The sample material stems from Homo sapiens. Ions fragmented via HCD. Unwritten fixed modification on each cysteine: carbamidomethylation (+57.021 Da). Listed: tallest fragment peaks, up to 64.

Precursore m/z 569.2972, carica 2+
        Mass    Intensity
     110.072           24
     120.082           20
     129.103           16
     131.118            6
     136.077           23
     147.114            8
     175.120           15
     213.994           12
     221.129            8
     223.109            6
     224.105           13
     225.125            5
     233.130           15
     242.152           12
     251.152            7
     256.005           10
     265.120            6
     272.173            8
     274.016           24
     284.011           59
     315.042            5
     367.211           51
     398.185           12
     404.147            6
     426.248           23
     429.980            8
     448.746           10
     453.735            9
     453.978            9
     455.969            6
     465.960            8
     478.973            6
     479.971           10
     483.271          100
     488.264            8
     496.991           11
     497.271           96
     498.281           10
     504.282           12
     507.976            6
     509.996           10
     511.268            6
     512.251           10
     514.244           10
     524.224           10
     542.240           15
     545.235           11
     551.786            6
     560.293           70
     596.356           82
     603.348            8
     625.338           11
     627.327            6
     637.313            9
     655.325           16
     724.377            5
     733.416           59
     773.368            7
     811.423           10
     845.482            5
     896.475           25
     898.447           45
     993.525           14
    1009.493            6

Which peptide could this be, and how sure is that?
* GSPYHLGPGPR	firm

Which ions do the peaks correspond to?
{"175.120": "y1", "272.173": "y2", "426.248": "y4", "483.271": "y5", "596.356": "y6", "733.416": "y7", "367.211": "y7++", "896.475": "y8", "448.746": "y8++", "993.525": "y9", "497.271": "y9++", "542.240": "b5", "655.325": "b6", "224.105": "b3-H2O", "524.224": "b5-H2O", "637.313": "b6-H2O", "514.244": "a5", "627.327": "a6", "560.293": "prec-H2O++", "251.152": "HL internal", "398.185": "PYH internal", "511.268": "PYHL internal", "110.072": "imm. H", "136.077": "imm. Y"}

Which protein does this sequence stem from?
Transferrin receptor protein 2 (TFR2, Q9UP52), residues 386 to 396.

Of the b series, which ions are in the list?
b5 and b6.

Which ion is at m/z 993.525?
m/z 993.525 is identified as y9, representing the last 9 residues (PYHLGPGPR), charge 1+.

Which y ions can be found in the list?
y1, y2, y4, y5, y6, y7, y8 and y9.